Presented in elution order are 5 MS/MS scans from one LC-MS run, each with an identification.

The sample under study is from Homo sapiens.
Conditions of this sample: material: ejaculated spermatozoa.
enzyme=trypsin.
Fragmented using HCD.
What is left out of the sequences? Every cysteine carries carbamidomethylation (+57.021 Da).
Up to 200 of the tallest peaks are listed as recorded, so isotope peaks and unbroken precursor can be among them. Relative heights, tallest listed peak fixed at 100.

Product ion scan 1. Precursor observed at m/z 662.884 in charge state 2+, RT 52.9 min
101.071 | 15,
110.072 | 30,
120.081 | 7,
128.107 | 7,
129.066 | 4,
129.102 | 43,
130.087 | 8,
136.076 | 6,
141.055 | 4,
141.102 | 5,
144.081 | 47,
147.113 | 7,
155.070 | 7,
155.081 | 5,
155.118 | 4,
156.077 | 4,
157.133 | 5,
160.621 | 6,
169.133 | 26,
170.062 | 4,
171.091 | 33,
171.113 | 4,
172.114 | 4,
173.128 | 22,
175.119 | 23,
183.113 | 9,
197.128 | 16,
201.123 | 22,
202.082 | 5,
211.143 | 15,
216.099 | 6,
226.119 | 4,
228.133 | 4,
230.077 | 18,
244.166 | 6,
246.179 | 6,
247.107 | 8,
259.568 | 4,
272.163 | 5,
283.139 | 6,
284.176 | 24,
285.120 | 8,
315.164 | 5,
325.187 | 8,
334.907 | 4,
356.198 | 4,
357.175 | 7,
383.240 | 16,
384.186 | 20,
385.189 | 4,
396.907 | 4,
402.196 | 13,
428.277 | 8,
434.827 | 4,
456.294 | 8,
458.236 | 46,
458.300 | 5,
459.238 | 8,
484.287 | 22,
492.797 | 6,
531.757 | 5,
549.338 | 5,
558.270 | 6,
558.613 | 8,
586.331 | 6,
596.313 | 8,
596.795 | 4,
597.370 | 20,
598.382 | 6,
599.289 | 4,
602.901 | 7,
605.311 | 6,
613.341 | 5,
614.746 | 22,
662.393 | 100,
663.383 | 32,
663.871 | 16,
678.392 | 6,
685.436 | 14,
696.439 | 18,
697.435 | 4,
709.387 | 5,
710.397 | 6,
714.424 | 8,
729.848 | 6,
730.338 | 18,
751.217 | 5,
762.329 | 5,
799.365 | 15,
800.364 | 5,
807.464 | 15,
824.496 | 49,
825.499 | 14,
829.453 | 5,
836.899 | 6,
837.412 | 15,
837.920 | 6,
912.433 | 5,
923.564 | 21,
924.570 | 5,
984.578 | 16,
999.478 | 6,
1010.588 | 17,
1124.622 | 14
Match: VTNSVQVITHVK 0.99
Marked peaks: 147.113 [y1], 246.179 [y2], 383.240 [y3], 484.287 [y4], 597.370 [y5], 696.439 [y6], 824.496 [y7], 923.564 [y8], 1010.588 [y9], 1124.622 [y10], 613.341 [y11^2], 201.123 [b2], 315.164 [b3], 402.196 [b4], 129.102 [y1-H2O], 130.087 [y1-NH3], 807.464 [y7-NH3], 183.113 [b2-H2O], 384.186 [b4-H2O], 173.128 [a2], 101.071 [immonium Q], 110.072 [immonium H], 385.189 [b4-H2O M+1], 825.499 [y7 M+1], 924.570 [y8 M+1]

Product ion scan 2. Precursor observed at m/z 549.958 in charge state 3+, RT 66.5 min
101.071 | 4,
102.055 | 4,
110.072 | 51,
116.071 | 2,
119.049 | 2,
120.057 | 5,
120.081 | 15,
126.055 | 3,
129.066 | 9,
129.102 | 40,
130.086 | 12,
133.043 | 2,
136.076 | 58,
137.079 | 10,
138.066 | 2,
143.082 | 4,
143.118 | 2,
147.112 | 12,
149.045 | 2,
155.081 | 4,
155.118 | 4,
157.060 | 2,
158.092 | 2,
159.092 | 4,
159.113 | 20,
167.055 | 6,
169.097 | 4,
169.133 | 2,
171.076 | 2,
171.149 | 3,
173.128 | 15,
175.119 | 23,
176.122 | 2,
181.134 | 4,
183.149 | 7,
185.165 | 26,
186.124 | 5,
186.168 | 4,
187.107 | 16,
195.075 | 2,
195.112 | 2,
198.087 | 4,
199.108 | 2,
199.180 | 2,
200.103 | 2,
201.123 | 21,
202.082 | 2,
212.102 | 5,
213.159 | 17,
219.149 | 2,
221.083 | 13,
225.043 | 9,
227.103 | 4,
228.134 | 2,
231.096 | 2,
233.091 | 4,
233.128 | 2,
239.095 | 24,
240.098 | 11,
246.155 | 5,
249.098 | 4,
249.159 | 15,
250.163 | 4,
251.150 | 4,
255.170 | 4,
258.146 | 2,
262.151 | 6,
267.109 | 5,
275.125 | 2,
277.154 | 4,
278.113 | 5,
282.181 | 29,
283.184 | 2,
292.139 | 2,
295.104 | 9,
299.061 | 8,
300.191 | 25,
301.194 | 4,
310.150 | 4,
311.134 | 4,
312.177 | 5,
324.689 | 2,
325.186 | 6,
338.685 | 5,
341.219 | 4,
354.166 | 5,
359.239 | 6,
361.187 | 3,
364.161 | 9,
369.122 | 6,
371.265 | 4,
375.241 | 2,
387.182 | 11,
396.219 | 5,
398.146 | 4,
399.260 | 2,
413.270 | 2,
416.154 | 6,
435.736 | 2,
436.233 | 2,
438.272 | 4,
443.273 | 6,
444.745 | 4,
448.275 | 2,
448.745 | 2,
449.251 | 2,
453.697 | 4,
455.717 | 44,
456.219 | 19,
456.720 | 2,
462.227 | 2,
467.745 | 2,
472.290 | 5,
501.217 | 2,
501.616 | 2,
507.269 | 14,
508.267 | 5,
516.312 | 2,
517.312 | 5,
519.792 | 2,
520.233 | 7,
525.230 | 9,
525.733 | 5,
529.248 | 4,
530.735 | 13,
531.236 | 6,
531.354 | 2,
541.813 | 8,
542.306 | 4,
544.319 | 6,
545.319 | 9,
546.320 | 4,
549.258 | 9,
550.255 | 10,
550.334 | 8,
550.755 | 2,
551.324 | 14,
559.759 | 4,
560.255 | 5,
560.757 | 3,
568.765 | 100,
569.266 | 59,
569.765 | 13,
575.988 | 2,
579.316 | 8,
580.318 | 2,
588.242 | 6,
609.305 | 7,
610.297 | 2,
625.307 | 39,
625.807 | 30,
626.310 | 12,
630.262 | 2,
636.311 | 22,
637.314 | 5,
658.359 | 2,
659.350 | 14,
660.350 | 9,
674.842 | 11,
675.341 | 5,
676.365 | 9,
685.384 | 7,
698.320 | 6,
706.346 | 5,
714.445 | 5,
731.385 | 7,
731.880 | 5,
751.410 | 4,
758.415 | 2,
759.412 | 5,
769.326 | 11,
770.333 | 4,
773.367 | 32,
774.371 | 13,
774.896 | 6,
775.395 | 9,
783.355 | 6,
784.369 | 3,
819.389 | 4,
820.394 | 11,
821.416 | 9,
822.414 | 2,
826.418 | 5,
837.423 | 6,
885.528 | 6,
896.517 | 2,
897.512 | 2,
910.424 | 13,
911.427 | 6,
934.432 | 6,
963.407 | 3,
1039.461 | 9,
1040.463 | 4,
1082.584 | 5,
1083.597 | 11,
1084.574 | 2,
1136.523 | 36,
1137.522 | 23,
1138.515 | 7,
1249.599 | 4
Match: VSLVLPEHHEAFNR 0.99
Marked peaks: 175.119 [y1], 436.233 [y3], 507.269 [y4], 636.311 [y5], 773.367 [y6], 387.182 [y6^2], 910.424 [y7], 455.717 [y7^2], 1039.461 [y8], 520.233 [y8^2], 1136.523 [y9], 568.765 [y9^2], 1249.599 [y10], 625.307 [y10^2], 674.842 [y11^2], 731.385 [y12^2], 774.896 [y13^2], 187.107 [b2], 300.191 [b3], 399.260 [b4], 158.092 [y1-NH3], 310.150 [y5-NH3^2], 559.759 [y9-H2O^2], 560.255 [y9-NH3^2], 169.097 [b2-H2O], 282.181 [b3-H2O], 159.113 [a2], 371.265 [a4], 173.128 [int(SL-CO)], 185.165 [int(LV-CO)], 199.108 [int(PE-CO)], 201.123 [int(SL)], 213.159 [int(LV)], 227.103 [int(PE)], 249.098 [int(EH-H2O)], 267.109 [int(EH)], 275.125 [int(HH)], 364.161 [int(PEH)], 501.217 [int(PEHH)], 630.262 [int(PEHHE)], 102.055 [immonium E], 110.072 [immonium H], 120.081 [immonium F], 176.122 [y1 M+1], 186.168 [int(LV-CO) M+1], 283.184 [b3-H2O M+1], 301.194 [b3 M+1], 456.219 [y7^2 M+1], 456.720 [y7^2 M+2], 560.757 [y9-NH3^2 M+1], 569.266 [y9^2 M+1], 569.765 [y9^2 M+2], 625.807 [y10^2 M+1], 626.310 [y10^2 M+2], 637.314 [y5 M+1], 675.341 [y11^2 M+1], 731.880 [y12^2 M+1], 774.371 [y6 M+1], 775.395 [y13^2 M+1], 911.427 [y7 M+1], 1040.463 [y8 M+1], 1137.522 [y9 M+1]

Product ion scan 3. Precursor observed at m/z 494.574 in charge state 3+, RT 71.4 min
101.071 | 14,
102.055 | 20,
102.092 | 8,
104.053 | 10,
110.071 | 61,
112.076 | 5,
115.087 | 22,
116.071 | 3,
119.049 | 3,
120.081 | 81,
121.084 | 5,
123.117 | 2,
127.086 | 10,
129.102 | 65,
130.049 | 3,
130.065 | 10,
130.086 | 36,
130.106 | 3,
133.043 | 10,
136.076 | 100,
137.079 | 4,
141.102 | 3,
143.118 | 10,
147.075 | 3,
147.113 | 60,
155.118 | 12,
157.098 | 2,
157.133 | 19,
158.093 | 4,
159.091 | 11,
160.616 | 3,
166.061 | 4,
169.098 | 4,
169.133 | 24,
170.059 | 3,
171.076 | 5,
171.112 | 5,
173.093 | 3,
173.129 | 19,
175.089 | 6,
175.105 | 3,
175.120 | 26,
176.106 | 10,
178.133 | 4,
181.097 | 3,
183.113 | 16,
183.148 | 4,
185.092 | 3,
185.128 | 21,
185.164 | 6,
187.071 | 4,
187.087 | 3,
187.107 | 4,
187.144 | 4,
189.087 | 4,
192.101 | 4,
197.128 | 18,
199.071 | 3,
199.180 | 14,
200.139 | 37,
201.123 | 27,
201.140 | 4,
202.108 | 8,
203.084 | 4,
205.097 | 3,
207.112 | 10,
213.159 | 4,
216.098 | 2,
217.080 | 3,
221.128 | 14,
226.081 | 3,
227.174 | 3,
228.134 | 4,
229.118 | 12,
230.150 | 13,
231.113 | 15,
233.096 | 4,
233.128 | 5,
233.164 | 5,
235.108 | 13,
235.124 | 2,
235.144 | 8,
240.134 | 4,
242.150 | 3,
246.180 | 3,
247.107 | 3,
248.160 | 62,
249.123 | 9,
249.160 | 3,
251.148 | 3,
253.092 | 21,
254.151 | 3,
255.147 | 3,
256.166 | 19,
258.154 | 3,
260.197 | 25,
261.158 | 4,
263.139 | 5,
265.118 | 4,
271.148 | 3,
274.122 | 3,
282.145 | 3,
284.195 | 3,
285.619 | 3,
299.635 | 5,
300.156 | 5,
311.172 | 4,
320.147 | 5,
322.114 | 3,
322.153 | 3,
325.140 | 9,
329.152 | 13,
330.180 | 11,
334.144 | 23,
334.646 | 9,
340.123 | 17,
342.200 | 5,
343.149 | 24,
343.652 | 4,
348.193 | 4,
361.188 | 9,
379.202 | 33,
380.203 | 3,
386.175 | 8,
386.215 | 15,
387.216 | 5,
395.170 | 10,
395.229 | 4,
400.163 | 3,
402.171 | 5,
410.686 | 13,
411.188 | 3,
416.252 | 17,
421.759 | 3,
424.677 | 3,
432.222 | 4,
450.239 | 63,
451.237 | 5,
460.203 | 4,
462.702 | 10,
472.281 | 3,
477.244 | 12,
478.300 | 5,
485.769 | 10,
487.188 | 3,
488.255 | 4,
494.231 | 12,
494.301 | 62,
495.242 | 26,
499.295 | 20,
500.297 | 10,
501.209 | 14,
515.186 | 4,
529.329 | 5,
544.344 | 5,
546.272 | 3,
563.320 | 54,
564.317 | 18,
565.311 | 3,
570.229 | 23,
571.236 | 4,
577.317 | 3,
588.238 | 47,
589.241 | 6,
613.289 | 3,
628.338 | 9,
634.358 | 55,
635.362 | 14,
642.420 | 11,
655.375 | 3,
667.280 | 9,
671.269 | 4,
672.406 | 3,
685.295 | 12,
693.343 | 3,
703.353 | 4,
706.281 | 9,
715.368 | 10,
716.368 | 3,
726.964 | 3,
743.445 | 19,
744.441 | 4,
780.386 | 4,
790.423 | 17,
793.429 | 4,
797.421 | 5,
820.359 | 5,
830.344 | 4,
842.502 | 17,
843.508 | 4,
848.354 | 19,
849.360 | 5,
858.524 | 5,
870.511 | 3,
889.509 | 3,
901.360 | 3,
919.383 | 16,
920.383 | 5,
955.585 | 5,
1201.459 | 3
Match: TFHDSPYALAMTK 0.99
Marked peaks: 147.113 [y1], 248.160 [y2], 379.202 [y3], 450.239 [y4], 563.320 [y5], 634.358 [y6], 797.421 [y7], 249.123 [b2], 501.209 [b4], 588.238 [b5], 685.295 [b6], 343.149 [b6^2], 848.354 [b7], 424.677 [b7^2], 919.383 [b8], 460.203 [b8^2], 129.102 [y1-H2O], 130.086 [y1-NH3], 230.150 [y2-H2O], 116.071 [y2-NH3^2], 361.188 [y3-H2O], 181.097 [y3-H2O^2], 432.222 [y4-H2O], 780.386 [y7-NH3], 231.113 [b2-H2O], 570.229 [b5-H2O], 285.619 [b5-H2O^2], 667.280 [b6-H2O], 334.144 [b6-H2O^2], 830.344 [b7-H2O], 221.128 [a2], 820.359 [a7], 157.098 [int(SP-CO)], 157.133 [int(AL-CO)], 175.089 [int(AM-CO)], 185.092 [int(SP)], 185.128 [int(AL)], 203.084 [int(AM)], 207.112 [int(YA-CO)], 233.096 [int(MT)], 235.108 [int(YA)], 253.092 [int(HD)], 256.166 [int(ALA)], 322.114 [int(HDS-H2O)], 340.123 [int(HDS)], 348.193 [int(YAL)], 400.163 [int(FHD)], 104.053 [immonium M], 110.071 [immonium H], 120.081 [immonium F], 136.076 [immonium Y], 121.084 [immonium F M+1], 137.079 [immonium Y M+1], 249.160 [y2 M+1], 334.646 [b6-H2O^2 M+1], 343.652 [b6^2 M+1], 380.203 [y3 M+1], 571.236 [b5-H2O M+1], 589.241 [b5 M+1], 635.362 [y6 M+1], 849.360 [b7 M+1], 920.383 [b8 M+1]

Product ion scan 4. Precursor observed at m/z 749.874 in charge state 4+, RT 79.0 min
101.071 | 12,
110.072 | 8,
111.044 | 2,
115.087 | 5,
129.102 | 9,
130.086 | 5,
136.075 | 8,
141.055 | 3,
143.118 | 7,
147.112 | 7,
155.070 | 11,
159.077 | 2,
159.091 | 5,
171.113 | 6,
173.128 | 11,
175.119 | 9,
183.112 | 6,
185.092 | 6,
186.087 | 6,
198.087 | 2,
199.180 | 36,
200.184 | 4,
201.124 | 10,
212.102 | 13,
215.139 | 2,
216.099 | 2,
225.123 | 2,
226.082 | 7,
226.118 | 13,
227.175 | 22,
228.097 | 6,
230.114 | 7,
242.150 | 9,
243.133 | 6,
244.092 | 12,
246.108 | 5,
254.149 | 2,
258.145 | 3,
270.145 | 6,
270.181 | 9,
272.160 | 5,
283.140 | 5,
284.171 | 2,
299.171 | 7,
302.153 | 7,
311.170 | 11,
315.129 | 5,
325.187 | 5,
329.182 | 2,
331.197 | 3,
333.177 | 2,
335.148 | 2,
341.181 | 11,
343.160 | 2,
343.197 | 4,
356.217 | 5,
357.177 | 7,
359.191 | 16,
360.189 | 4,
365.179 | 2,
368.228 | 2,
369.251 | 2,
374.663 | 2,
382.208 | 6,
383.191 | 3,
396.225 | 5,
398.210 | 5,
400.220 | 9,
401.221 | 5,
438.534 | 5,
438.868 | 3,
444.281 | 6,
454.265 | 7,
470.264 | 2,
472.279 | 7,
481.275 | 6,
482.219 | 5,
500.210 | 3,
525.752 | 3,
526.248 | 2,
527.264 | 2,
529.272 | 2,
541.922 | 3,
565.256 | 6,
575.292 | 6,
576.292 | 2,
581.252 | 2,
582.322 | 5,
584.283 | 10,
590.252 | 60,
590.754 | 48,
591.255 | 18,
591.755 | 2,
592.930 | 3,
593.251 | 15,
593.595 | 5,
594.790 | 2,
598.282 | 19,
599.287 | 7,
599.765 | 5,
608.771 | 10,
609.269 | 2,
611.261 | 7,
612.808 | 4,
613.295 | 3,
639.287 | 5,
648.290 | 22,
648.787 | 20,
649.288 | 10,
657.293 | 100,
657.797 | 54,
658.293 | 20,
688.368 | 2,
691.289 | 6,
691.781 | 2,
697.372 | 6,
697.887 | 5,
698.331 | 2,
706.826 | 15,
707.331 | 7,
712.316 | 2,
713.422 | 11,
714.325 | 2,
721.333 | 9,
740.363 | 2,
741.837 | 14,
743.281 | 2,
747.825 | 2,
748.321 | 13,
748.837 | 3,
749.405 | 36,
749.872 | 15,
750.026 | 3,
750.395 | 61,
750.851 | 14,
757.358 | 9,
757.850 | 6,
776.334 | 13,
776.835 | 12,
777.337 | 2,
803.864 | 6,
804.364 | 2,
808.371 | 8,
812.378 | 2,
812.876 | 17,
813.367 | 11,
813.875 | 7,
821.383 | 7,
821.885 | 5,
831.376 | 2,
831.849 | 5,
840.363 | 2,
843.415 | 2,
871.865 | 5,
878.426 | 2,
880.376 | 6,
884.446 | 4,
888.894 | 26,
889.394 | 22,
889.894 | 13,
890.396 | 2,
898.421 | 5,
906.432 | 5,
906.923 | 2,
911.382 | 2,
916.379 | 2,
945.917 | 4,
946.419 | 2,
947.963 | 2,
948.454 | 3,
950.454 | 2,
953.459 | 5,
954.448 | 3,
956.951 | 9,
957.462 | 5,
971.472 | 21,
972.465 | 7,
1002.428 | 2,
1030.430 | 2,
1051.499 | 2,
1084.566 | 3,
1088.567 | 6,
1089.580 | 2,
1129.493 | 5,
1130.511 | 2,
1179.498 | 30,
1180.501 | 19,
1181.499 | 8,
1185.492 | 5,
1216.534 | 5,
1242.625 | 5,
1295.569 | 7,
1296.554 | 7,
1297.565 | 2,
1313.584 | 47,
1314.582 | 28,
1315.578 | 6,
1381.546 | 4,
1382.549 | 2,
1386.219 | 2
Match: ISSALGQADQITGLQTVPSGTYSHGENHK 0.99
Marked peaks: 147.112 [y1], 284.171 [y2], 398.210 [y3], 527.264 [y4], 584.283 [y5], 721.333 [y6], 808.371 [y7], 1129.493 [y10], 565.256 [y10^2], 1216.534 [y11], 608.771 [y11^2], 1313.584 [y12], 657.293 [y12^2], 438.534 [y12^3], 706.826 [y13^2], 757.358 [y14^2], 821.383 [y15^2], 906.432 [y17^2], 956.951 [y18^2], 201.124 [b2], 359.191 [b4], 472.279 [b5], 843.415 [b9], 971.472 [b10], 1084.566 [b11], 1242.625 [b13], 129.102 [y1-H2O], 130.086 [y1-NH3], 599.765 [y11-H2O^2], 1295.569 [y12-H2O], 1296.554 [y12-NH3], 648.290 [y12-H2O^2], 812.378 [y15-H2O^2], 812.876 [y15-NH3^2], 947.963 [y18-H2O^2], 183.112 [b2-H2O], 270.145 [b3-H2O], 341.181 [b4-H2O], 454.265 [b5-H2O], 953.459 [b10-H2O], 954.448 [b10-NH3], 173.128 [a2], 331.197 [a4], 444.281 [a5], 749.872 [precursor^4], 143.118 [int(LG-CO)], 159.077 [int(SA)], 171.113 [int(LG)], 185.092 [int(PS)], 186.087 [int(GQ)], 212.102 [int(QT-H2O)], 215.139 [int(IT)], 216.099 [int(DQ-CO)], 228.097 [int(SSA-H2O)], 230.114 [int(QT)], 242.150 [int(QI)], 244.092 [int(DQ)], 246.108 [int(SSA)], 254.149 [int(SAL-H2O)], 272.160 [int(SAL)], 299.171 [int(LGQ)], 311.170 [int(QTV-H2O)], 315.129 [int(QAD)], 325.187 [int(QIT-H2O)], 329.182 [int(QTV)], 343.160 [int(PSGT)], 343.197 [int(QIT)], 357.177 [int(DQI)], 400.220 [int(QITG)], 593.251 [int(PSGTYS)], 101.071 [immonium Q], 110.072 [immonium H], 136.075 [immonium Y], 401.221 [int(QITG) M+1], 438.868 [y12^3 M+1], 609.269 [y11^2 M+1], 648.787 [y12-H2O^2 M+1], 649.288 [y12-H2O^2 M+2], 657.797 [y12^2 M+1], 658.293 [y12^2 M+2], 707.331 [y13^2 M+1], 821.885 [y15^2 M+1], 1297.565 [y12-NH3 M+1], 1314.582 [y12 M+1], 1315.578 [y12 M+2]

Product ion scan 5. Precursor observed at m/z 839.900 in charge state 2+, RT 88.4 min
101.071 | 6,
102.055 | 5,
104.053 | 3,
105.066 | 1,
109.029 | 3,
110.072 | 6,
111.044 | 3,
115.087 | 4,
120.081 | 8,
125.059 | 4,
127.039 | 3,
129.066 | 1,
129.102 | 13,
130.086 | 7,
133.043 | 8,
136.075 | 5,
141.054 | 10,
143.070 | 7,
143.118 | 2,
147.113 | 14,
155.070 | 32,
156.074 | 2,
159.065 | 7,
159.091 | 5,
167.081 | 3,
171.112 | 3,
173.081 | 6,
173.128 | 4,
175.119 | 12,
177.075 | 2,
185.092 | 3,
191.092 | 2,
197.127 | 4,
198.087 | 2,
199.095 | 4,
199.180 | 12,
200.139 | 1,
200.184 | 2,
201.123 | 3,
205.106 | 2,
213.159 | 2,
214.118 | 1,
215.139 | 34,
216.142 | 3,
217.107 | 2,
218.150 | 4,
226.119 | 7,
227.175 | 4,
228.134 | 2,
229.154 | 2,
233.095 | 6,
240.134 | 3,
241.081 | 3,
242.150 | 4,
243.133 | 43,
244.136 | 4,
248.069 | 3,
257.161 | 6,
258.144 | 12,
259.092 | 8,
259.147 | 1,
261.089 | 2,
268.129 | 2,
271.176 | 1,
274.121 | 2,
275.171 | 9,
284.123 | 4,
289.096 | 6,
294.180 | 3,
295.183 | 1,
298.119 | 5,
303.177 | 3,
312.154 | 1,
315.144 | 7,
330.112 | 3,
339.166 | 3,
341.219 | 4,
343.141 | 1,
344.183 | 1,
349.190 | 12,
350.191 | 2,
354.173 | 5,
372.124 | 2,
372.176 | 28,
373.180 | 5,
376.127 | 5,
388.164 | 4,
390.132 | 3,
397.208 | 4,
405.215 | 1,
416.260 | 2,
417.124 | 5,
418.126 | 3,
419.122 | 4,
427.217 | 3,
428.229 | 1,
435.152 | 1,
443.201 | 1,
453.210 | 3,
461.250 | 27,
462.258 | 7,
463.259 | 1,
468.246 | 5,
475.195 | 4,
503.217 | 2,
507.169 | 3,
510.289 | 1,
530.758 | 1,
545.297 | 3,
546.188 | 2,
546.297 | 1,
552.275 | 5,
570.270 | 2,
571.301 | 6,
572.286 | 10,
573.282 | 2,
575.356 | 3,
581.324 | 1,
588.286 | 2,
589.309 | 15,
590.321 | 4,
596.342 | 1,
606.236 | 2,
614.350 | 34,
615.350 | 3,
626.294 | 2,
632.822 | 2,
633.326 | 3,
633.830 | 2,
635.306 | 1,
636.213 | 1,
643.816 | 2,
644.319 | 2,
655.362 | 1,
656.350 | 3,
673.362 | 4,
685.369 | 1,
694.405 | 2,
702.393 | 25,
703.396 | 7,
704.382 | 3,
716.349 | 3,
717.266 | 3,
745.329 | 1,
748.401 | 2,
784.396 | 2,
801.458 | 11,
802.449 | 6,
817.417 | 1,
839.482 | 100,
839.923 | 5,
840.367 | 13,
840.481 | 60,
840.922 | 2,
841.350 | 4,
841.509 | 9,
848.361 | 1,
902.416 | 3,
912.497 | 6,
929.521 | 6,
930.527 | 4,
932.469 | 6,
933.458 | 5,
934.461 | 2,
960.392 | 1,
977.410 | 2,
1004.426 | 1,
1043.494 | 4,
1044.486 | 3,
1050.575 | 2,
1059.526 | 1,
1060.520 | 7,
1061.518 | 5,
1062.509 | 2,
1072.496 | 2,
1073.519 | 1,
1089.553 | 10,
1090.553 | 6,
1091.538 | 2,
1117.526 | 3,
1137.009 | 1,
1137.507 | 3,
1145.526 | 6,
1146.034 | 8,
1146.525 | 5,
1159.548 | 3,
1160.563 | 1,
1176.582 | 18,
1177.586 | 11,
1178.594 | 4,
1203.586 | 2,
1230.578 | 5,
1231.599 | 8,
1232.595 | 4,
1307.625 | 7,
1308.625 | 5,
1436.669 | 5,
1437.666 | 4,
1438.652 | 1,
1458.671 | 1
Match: LEEMSCQVLQWQK 0.99
Marked peaks: 147.113 [y1], 275.171 [y2], 461.250 [y3], 589.309 [y4], 702.393 [y5], 801.458 [y6], 929.521 [y7], 1089.553 [y8], 1176.582 [y9], 1307.625 [y10], 1436.669 [y11], 243.133 [b2], 372.176 [b3], 503.217 [b4], 977.410 [b8], 129.102 [y1-H2O], 130.086 [y1-NH3], 257.161 [y2-H2O], 258.144 [y2-NH3], 571.301 [y4-H2O], 572.286 [y4-NH3], 685.369 [y5-NH3], 912.497 [y7-NH3], 1159.548 [y9-NH3], 215.139 [a2], 344.183 [a3], 341.219 [int(QVL)], 372.124 [int(EEM-H2O)], 376.127 [int(SCQ)], 388.164 [int(CQV)], 390.132 [int(EEM)], 428.229 [int(LQW)], 443.201 [int(QWQ)], 475.195 [int(SCQV)], 507.169 [int(MSCQ)], 101.071 [immonium Q], 102.055 [immonium E], 104.053 [immonium M], 133.043 [immonium C(cam)], 159.091 [immonium W], 216.142 [a2 M+1], 244.136 [b2 M+1], 259.147 [y2-NH3 M+1], 373.180 [b3 M+1], 462.258 [y3 M+1], 463.259 [y3 M+2], 703.396 [y5 M+1], 930.527 [y7 M+1], 1090.553 [y8 M+1], 1177.586 [y9 M+1], 1178.594 [y9 M+2], 1308.625 [y10 M+1], 1437.666 [y11 M+1]